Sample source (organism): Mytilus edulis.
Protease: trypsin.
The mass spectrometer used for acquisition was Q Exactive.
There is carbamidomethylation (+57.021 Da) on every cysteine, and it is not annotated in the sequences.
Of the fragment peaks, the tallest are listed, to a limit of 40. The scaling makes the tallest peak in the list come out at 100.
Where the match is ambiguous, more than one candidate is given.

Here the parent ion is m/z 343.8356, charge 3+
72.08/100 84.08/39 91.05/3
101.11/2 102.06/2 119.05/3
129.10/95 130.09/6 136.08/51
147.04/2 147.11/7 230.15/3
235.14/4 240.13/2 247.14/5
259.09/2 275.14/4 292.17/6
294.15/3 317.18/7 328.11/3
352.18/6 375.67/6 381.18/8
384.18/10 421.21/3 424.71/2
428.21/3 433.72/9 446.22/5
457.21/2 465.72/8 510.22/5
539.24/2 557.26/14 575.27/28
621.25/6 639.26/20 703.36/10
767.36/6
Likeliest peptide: VYKEESM[+15.9949]K - 99%
Elemental formula: C44H72N10O16S; Calculated mass: 1028.4848 Da; Error: +0.1 ppm; Matched intensity: 92%; Bond coverage: 7 of 7; Source protein: Large ribosomal subunit protein uL5 (MEDL_13007, A0A8S3QSS3); Position in protein: 147-154; Taxon: Mytilus edulis; Neutral mass: 1028.485 Da
Fragment ions: imm(V) (72.08), imm(K-NH3) (84.08), imm(K) (101.11), imm(E) (102.06), y1-H2O (129.10), y1-NH3 (130.09), imm(Y) (136.08), y1 (147.11), y2-CH4SO (230.15), a2 (235.14), int EE (259.09), int YK (292.17), y2 (294.15), y3-CH4SO (317.18), y6-CH4SO++ (352.18), y6-NH3++ (375.67), y3 (381.18), y6++ (384.18), int YKE (421.21), y7-CH4SO++ (433.72), y4-CH4SO (446.22), y7-NH3++ (457.21), y7++ (465.72), y4 (510.22), y5-CH4SO (575.27), y5-H2O (621.25), y5 (639.26), y6-CH4SO (703.36), y6 (767.36)